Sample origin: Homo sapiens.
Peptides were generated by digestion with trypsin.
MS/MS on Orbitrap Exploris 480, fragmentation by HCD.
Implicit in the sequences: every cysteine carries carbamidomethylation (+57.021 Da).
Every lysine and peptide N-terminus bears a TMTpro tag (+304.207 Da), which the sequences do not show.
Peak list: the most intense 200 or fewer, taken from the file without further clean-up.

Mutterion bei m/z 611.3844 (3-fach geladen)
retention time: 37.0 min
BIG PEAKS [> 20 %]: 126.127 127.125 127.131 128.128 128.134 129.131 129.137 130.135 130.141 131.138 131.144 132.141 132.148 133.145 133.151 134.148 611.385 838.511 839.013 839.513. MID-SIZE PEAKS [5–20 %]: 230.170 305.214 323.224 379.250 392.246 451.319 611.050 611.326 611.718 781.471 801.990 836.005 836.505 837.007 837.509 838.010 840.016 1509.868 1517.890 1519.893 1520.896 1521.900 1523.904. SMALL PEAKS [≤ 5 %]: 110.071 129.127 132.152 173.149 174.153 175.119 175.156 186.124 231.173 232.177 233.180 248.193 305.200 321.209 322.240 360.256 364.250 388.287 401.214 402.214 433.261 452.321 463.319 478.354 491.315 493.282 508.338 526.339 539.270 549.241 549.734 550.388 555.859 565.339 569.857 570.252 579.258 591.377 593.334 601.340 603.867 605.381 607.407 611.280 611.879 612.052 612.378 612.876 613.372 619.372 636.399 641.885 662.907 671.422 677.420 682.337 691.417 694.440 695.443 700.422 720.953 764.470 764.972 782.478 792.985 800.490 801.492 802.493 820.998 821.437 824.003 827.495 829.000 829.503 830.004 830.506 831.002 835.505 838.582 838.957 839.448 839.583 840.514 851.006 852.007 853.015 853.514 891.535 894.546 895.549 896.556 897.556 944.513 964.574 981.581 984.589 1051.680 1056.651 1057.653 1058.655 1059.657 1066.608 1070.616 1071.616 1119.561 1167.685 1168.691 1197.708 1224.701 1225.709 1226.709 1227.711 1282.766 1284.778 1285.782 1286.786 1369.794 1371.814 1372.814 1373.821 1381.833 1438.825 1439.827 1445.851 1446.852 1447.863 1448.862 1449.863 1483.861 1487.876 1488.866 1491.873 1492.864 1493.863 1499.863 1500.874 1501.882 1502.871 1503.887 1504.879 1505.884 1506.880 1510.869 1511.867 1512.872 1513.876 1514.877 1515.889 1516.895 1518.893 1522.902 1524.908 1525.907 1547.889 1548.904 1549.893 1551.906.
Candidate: SVQKSSGVK, probability 99%
PTMs: only the fixed ones
Elemental formula: C62[13C]21H145N15[15N]6O23
Calculated mass: 1831.1349 Da
Error: -1.9 ppm
Explained intensity: 68%
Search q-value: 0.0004
From protein: Caldesmon (CALD1, Q05682)
Residues: 656-664
Measured neutral mass: 1831.131 Da
Stretches of unproven order: none
Explained peaks: reporter = 126.127, reporter = 127.125, reporter = 127.131, reporter = 128.128, reporter = 128.134, reporter = 129.127, reporter = 129.131, reporter = 129.137, reporter = 130.135, reporter = 130.141, reporter = 131.138, reporter = 131.144, reporter = 132.141, reporter = 132.148, reporter = 132.152, reporter = 133.145, reporter = 133.151, reporter = 134.148, whole tag = 305.214, a(1) = 364.250, b(1) = 392.246, y(1) = 451.319, y(1) isotope = 452.321, a(2) = 463.319, b(2) = 491.315, b(4)++ = 526.339, y(2) = 550.388, b(5)++ = 569.857, a(3) = 591.377, precursor-H2O+++ = 605.381, y(3) = 607.407, precursor+++ = 611.385, precursor+++ isotope = 611.718, precursor+++ 2nd isotope = 612.052, b(6)++ = 613.372, b(3) = 619.372, b(7)++ = 641.885, y(7)-NH3++ = 662.907, y(7)++ = 671.422, y(4)-NH3 = 677.420, b(8)++ = 691.417, y(4) = 694.440, y(4) isotope = 695.443, y(8)++ = 720.953, y(5) = 781.471, y(5) isotope = 782.478, b(4) = 1051.680, b(7) = 1282.766, b(8) = 1381.833